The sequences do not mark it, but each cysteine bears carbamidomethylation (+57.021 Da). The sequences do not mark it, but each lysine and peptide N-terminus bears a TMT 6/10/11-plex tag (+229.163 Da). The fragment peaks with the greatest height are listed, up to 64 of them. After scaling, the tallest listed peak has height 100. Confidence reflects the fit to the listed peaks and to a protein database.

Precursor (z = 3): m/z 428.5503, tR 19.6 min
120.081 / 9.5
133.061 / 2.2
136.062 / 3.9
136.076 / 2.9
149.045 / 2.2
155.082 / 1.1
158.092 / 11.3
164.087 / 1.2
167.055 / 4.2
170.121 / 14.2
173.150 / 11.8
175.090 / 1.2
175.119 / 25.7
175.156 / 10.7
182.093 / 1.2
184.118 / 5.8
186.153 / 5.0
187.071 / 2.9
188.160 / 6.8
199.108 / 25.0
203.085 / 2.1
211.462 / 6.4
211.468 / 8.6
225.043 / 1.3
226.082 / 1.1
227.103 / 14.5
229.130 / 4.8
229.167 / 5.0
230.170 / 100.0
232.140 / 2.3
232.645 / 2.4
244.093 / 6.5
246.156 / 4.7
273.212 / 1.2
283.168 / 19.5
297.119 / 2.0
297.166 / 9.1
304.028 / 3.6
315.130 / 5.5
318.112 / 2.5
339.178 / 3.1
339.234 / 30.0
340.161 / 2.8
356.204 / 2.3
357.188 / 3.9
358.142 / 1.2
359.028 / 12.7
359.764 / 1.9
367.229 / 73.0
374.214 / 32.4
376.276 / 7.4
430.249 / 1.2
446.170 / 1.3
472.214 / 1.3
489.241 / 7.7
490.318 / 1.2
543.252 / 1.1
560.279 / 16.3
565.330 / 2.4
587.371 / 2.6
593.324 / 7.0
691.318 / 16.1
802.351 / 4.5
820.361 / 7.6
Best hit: HPEMADQAR
Est. probability: 0.99
PTMs: only the fixed ones; Chemical formula: C50[13C]4H87N16[15N]O17S; Theoretical neutral mass: 1282.6291 Da; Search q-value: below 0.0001; Precursor neutral mass: 1282.629 Da
Fragment matches: 230.170 whole tag, 367.229 b1, 374.214 y3, 339.234 a1, 175.119 y1, 199.108 internal PE-CO, 560.279 y5, 691.318 y6, 227.103 internal PE, 158.092 y1-NH3, 297.166 b3^2, 489.241 y4, 820.361 y7, 593.324 b3, 244.093 internal DQ, 184.118 b1^2, 315.130 internal ADQ, 229.130 y2-NH3, 246.156 y2, 802.351 y7-H2O, 357.188 y3-NH3, 187.071 internal AD, 318.112 internal MAD, 565.330 a3, 232.645 b2^2, 356.204 y3-H2O, 203.085 internal MA, 472.214 y4-NH3, 446.170 internal MADQ, 175.090 internal MA-CO, 358.142 internal PEM, 543.252 y5-NH3

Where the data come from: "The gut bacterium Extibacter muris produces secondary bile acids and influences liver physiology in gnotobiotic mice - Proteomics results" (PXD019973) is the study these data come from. The specimen is from Mus musculus. Recorded for this sample: material: liver. Proteins were cut into peptides with trypsin. Spectra from Q Exactive HF.